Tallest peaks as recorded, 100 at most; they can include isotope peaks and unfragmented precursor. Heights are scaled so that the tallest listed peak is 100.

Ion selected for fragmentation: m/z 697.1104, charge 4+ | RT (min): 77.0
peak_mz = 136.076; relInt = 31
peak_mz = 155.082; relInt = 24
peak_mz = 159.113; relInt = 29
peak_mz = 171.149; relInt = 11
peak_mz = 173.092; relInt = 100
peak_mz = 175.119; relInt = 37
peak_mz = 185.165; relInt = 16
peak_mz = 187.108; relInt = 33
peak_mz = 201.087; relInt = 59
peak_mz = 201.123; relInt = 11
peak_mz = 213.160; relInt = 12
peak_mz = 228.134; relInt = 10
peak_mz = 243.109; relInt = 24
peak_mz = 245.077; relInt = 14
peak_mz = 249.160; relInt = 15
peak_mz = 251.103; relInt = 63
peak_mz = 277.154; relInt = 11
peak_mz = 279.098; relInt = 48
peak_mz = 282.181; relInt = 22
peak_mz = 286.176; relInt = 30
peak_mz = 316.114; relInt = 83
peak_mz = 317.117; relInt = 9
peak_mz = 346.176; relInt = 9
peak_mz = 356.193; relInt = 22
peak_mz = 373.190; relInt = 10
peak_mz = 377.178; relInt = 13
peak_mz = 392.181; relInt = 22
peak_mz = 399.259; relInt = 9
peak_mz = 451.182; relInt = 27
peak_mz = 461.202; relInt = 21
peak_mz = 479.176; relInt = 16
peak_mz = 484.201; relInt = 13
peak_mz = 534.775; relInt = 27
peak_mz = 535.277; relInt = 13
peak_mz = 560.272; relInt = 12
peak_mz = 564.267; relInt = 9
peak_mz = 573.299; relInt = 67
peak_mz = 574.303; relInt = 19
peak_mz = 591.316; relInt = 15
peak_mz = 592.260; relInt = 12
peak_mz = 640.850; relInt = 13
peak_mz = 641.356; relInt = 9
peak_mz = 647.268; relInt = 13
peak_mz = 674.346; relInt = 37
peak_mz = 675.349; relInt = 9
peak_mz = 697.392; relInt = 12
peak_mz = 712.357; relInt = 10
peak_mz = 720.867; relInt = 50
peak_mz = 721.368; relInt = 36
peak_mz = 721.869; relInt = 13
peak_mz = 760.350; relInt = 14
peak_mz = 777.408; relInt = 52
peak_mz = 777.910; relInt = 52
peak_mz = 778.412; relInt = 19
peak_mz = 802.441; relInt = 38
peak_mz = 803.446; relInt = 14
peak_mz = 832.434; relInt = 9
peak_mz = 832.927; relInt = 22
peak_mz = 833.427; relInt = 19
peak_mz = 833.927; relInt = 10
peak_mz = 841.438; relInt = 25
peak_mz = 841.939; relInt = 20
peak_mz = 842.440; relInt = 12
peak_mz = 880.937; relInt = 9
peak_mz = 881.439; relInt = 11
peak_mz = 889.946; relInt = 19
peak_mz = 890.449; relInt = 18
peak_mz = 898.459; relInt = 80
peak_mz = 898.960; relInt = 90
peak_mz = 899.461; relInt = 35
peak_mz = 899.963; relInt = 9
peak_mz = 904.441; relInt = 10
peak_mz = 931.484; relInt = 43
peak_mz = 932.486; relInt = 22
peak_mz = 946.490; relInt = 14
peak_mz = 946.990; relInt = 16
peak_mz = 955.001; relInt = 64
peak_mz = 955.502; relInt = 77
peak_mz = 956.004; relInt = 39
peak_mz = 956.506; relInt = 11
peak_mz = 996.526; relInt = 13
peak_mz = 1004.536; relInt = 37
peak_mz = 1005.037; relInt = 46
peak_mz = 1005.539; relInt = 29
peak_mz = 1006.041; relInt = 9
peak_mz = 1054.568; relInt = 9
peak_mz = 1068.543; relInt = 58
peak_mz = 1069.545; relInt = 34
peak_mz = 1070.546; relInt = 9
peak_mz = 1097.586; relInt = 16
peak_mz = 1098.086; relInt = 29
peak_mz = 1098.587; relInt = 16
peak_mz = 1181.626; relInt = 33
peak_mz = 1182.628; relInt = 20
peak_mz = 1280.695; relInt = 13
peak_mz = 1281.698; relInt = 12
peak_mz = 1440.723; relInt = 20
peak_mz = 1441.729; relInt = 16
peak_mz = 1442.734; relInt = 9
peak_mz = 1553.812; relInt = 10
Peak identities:
ion	m/z
y_1 +R	175.119
y_3 +SD	377.178
y_5 +PV	573.299
y_6 +T	674.346
y_7 +K	802.441
y_8 +E	931.484
y_9 +H	1068.543
y_9++	534.775
y_10 +L	1181.626
y_10++	591.316
y_11 +V	1280.695
y_11++	640.850
y_12 +C[Carbamidomethyl]	1440.723
y_12++	720.867
y_13 +L	1553.812
y_13++	777.408
y_14++ +Q	841.438
y_15++ +N	898.459
y_16++ +L	955.001
y_17++ +V	1004.536
y_19++ +SV	1097.586
b_2 +AE	201.087
b_3 +D	316.114
b_4 +Y	479.176
b_5 +L	592.260
y_12-NH3++	712.357
y_14-H2O++	832.434
y_14-NH3++	832.927
y_15-NH3++	889.946
y_16-NH3++	946.490
b_7-H2O	760.350
a_2	173.092
a_4	451.182
a_5	564.267
SV-CO internal	159.113
VL-CO internal	185.165
SV internal	187.108
LS internal	201.123
VL internal	213.160
LN internal	228.134
NQ internal	243.109
ED internal	245.077
YL-CO internal	249.160
DY-CO internal	251.103
YL internal	277.154
DY internal	279.098
SVV internal	286.176
LNQ internal	356.193
LC[Carbamidomethyl]V internal	373.190
DYL internal	392.181
LSVV internal	399.259
immonium Y	136.076
b_3 M+1	317.117
y_9++ M+1	535.277
y_5 M+1	574.303
y_11++ M+1	641.356
y_6 M+1	675.349
y_12++ M+1	721.368
y_12++ M+2	721.869
y_13++ M+1	777.910
y_13++ M+2	778.412
y_7 M+1	803.446
y_14-NH3++ M+1	833.427
y_14-NH3++ M+2	833.927
y_14++ M+1	841.939
y_14++ M+2	842.440
y_15-NH3++ M+1	890.449
y_15++ M+1	898.960
y_15++ M+2	899.461
y_15++ M+3	899.963
y_8 M+1	932.486
y_16-NH3++ M+1	946.990
y_16++ M+1	955.502
y_16++ M+2	956.004
y_16++ M+3	956.506
y_17++ M+1	1005.037
y_17++ M+2	1005.539
y_17++ M+3	1006.041
y_9 M+1	1069.545
y_9 M+2	1070.546
y_19++ M+1	1098.086
y_19++ M+2	1098.587
y_10 M+1	1182.628
y_11 M+1	1281.698
y_12 M+1	1441.729
y_12 M+2	1442.734
Best hit: AEDYLSVVLNQLC[Carbamidomethyl]VLHEKTPVSDR (prob. 99%)
Mods: carbamidomethylation on C13
Chemical formula: C121H197N33O40S
Mass error: +0.3 ppm
Share of listed intensity explained: 93%
Backbone bonds with an ion: 19 of 23
From protein: Albumin (ALB, P02768)
Position in protein: 473-496
Observed mass: 2784.412 Da

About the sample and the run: The sample is from Homo sapiens. Experimental condition: clinical group: histologically normal; time: fetal; material: gut; extract: basic reversed-phase peptide fractionation; method: basic reversed-phase fractionation, LTQ Orbitrap Elite; fraction: 02. The technique used to fragment the peptides was HCD.